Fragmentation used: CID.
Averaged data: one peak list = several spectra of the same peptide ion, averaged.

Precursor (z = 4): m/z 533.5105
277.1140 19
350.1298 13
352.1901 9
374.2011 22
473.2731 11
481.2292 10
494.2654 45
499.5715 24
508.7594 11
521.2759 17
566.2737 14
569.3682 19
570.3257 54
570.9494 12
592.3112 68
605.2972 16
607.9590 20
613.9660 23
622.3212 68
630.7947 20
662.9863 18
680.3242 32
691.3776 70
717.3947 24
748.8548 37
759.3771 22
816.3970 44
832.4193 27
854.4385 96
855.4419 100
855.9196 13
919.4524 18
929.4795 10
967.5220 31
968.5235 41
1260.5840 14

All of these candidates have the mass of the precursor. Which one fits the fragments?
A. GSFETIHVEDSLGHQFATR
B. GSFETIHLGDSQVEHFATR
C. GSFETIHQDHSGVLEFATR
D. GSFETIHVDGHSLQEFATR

Best fit: A
b and y ions matched to peaks: 16 for A, 8 for B, 8 for C and 10 for D.

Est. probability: 99%
Interpreted peaks: y5+ at 622.3212 | y4+ at 494.2654 | y7+ at 816.3970 | y13++ at 748.8548 | y12++ at 680.3242 | y13+++ at 499.5715 | y16+++ at 613.9660 | y6+ at 759.3771 | y11++ at 630.7947 | internal-FE at 277.1140 | y17+++ at 662.9863 | y5-NH3+ at 605.2972 | y10++ at 566.2737 | y11+ at 1260.5840 | y15++ at 855.9196 | y15+++ at 570.9494 | y9++ at 508.7594 | y8+ at 929.4795 | internal-ETIH at 481.2292 | internal-TIH at 352.1901